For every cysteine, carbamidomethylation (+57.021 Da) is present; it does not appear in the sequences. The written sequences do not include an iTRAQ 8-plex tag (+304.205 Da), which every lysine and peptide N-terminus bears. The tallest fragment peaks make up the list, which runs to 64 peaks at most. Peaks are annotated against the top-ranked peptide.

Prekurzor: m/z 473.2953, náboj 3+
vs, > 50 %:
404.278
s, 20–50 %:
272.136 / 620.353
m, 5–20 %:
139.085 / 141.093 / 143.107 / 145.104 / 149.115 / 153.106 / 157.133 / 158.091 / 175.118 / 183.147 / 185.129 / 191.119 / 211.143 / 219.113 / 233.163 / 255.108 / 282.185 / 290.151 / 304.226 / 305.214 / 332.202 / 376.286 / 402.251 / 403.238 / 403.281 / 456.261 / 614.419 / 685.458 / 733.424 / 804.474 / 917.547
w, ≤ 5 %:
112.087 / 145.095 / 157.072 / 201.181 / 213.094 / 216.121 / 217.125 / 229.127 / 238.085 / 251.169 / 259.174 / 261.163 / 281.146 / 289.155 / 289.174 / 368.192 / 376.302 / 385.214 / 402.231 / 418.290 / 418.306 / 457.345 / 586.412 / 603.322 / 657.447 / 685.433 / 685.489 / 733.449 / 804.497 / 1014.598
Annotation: y1 +R 175.118, y3 +LN 402.251, y5 +FA 620.353, y6 +L 733.424, y7 +A 804.474, y8 +L 917.547, y9 +P 1014.598, b1 +V 404.278, b3 +PL 614.419, b4 +A 685.458, y1-NH3 158.091, y2-NH3 272.136, y3-NH3 385.214, y4-NH3 456.261, y5-NH3 603.322, a1 376.286, a3 586.412, int(LA-CO) 157.133, int(LA) 185.129, int(FA-CO) 191.119, int(PL) 211.143, int(FA) 219.113, imm R-NH3 112.087, whole tag 305.214
Rank 1: VPLALFALNR 99%
Modifications: only the fixed ones
Formula: C60[13C]7H112N17[15N]O15
Explained intensity: 63%
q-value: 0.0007
From protein: Xaa-Pro dipeptidase (PEPD, A0ABI7X4S9)
Protein positions: 70-79
Taxon: Felis catus
Precursor neutral mass: 1416.864 Da

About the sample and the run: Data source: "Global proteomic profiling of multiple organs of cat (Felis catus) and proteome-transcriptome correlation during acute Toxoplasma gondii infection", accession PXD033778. Origin (species): Felis catus. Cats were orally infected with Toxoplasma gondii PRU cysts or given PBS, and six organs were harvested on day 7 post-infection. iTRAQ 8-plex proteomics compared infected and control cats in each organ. Sample details: time: 7 days post-infection. Proteins were subjected to digestion with trypsin. The mass spectrometer was TripleTOF 5600.